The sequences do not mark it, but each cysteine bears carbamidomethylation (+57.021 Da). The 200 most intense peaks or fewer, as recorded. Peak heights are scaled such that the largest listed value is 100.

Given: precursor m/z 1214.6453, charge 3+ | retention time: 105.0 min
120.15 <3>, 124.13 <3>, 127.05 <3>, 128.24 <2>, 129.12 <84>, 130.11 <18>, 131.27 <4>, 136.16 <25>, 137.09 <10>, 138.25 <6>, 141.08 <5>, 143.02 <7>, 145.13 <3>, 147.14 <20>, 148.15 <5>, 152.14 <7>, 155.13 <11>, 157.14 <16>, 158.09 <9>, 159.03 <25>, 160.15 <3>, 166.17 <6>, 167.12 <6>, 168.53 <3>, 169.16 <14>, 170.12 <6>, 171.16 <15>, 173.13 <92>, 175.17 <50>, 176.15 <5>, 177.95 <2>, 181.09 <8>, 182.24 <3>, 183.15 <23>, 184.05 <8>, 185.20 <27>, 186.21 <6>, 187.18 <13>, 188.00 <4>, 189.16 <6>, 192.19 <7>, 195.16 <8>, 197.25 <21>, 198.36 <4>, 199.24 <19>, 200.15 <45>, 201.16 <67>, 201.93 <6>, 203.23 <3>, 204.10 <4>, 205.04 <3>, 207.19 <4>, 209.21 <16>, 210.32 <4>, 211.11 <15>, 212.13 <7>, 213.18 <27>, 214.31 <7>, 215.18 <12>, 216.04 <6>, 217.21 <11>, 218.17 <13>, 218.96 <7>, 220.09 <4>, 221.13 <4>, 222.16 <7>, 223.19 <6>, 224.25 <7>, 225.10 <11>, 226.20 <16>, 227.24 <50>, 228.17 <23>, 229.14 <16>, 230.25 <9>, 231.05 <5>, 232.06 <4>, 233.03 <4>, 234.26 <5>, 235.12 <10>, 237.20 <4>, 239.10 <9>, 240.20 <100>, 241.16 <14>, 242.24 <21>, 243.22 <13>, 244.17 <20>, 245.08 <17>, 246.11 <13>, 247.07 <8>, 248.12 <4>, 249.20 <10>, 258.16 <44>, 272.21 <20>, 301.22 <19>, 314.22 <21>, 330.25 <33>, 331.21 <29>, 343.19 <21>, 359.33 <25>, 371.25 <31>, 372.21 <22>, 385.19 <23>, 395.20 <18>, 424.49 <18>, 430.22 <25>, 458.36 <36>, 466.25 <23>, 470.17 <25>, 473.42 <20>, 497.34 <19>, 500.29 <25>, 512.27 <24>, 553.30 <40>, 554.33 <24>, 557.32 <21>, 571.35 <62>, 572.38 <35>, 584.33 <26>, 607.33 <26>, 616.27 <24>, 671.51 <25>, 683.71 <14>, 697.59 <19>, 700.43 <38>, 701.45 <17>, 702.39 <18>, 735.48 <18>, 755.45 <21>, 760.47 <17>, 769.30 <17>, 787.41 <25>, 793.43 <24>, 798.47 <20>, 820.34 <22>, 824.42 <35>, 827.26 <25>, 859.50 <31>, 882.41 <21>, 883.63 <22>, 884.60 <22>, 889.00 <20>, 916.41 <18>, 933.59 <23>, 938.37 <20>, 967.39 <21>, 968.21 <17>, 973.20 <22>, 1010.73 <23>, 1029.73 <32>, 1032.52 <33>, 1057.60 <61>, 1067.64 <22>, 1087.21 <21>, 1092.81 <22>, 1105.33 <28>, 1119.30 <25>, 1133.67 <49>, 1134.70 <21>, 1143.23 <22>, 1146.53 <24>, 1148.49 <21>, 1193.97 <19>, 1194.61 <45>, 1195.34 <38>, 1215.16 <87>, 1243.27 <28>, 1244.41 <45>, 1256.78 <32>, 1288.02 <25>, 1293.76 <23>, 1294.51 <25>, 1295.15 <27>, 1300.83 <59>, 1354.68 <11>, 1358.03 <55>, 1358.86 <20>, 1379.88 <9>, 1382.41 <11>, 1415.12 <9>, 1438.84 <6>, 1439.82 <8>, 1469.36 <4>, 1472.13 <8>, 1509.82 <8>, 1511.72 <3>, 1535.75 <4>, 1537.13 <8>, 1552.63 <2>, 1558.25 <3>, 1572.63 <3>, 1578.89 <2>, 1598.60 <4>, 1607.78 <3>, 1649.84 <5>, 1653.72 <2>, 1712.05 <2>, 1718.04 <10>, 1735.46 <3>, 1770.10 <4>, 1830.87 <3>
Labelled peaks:
175.17 y1
607.33 y4
735.48 y5
882.41 y6
1010.73 y7
1438.84 y11
1509.82 y12
755.45 y12^2
1718.04 y14
859.50 y14^2
1194.61 y20^2
1358.03 y23^2
201.16 b2
330.25 b3
458.36 b4
571.35 b5
700.43 b6
793.43 b14^2
157.14 y1-H2O
183.15 b2-H2O
798.47 b7-NH3
173.13 a2
787.41 a7
120.15 imm F
159.03 imm W
701.45 b6 M+1
Possible identities:
#1 SIEKLEDLDLVSQDLLIAHAGELEKFQWFVR 99%
Modified residues: none | Elemental formula: C167H261N41O50 | Precursor error: -0.0 ppm | Share of listed intensity explained: 21% | Backbone bonds with an ion: 16 of 30 | Protein: DNA protection during starvation protein (dps, A0R692) | Organism: Mycolicibacterium smegmatis | Residues the ladder does not order: S1-I2, D7-L8, D9-V11, S12-D14, A18-H19, G21-E24, W28-V30

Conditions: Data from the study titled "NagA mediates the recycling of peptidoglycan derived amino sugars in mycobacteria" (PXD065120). Sampled organism(s): Mycolicibacterium smegmatis. Sample details: material: whole cells; medium: Middlebrook 7H9; time: mid-exponential phase (OD600 0.8); genotype: wild type. Peptides were produced with trypsin as the protease. Recorded on Orbitrap Fusion. Low-resolution MS/MS; allow 0.5 m/z on fragment masses.